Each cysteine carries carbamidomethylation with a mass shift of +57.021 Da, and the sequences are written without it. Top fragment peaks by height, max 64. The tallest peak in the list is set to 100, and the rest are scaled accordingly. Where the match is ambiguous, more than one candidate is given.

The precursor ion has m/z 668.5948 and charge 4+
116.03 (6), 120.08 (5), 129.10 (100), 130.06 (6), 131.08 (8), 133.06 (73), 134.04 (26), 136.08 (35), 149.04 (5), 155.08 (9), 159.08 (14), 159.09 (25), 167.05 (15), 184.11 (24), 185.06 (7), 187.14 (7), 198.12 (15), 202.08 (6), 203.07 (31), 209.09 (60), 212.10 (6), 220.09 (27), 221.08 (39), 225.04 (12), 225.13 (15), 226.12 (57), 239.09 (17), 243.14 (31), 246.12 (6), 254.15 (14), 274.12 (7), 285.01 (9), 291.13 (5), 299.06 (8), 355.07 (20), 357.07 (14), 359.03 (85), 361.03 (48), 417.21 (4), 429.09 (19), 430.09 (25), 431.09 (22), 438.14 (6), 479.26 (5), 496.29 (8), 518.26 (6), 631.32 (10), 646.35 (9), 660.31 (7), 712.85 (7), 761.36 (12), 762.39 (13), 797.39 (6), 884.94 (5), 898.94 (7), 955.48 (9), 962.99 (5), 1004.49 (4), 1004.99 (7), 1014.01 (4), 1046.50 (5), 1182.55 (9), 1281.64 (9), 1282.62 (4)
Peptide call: NKPGVYTKVCNYVSWIKQ(+0.98)TIASN 85%; else other 15%
Mods: deamidation on Q18
Elemental formula: C120H187N31O36S
Calculated monoisotopic mass: 2670.3476 Da
Backbone bonds with an ion: 9 of 22
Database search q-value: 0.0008
Source protein: Serine protease 1 (PRSS1, P00760)
Protein positions: 224-246
Peak annotations: 133.06 = y1 | 220.09 = y2 | 291.13 = y3 | 243.14 = b2 | 496.29 = b5 | 631.32 = b11++ | 712.85 = b12++ | 898.94 = b15++ | 955.48 = b16++ | 116.03 = y1-NH3 | 202.08 = y2-H2O | 203.07 = y2-NH3 | 225.13 = b2-H2O | 226.12 = b2-NH3 | 479.26 = b5-NH3 | 797.39 = b14-NH3++ | 254.15 = int(PGV) | 417.21 = int(PGVY) | 438.14 = int(CNY) | 518.26 = int(PGVYT) | 646.35 = int(PGVYTK) | 136.08 = immonium Y | 159.09 = immonium W

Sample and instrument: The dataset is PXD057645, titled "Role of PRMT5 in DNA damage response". Taxonomy: Homo sapiens. Conditions of this sample: treatment: untreated. Peptides were generated by digestion with trypsin. Instrument used: Orbitrap Exploris 240. Fragmentation used: HCD.